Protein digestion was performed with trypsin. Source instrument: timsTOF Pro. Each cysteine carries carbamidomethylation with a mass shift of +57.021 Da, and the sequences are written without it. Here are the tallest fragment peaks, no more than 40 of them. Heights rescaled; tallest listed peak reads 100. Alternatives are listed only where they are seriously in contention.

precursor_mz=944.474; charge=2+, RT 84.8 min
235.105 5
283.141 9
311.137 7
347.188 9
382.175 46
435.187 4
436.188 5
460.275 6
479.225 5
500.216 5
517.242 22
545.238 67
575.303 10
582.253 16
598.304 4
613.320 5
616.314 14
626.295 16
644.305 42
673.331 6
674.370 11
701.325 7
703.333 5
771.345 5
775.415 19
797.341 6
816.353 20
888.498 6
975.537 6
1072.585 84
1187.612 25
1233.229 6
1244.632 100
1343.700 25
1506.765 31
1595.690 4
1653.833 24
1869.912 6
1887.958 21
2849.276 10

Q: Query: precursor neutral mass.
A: The neutral mass is 1886.933 Da, from (m/z − 1.00728) × 2.

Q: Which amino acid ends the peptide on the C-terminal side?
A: Lysine, i.e. K.

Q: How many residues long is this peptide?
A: It has 17 residues.

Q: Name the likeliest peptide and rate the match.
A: {"SFFYVGDPSLTVDIEAK": "99%"}

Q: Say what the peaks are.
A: 235.105 b2 | 283.141 internal FY-CO | 311.137 internal FY | 347.188 y3 | 382.175 b3 | 435.187 internal YVGD | 460.275 y4 | 517.242 a4 | 545.238 b4 | 575.303 y5 | 613.320 internal PSLTVD | 616.314 a5 | 626.295 b5-H2O | 644.305 b5 | 673.331 a6 | 674.370 y6 | 701.325 b6 | 775.415 y7 | 816.353 b7 | 888.498 y8 | 975.537 y9 | 1072.585 y10 | 1187.612 y11 | 1244.632 y12 | 1343.700 y13 | 1506.765 y14 | 1653.833 y15

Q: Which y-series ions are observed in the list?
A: y3, y4, y5, y6, y7, y8, y9, y10, y11, y12, y13, y14 and y15.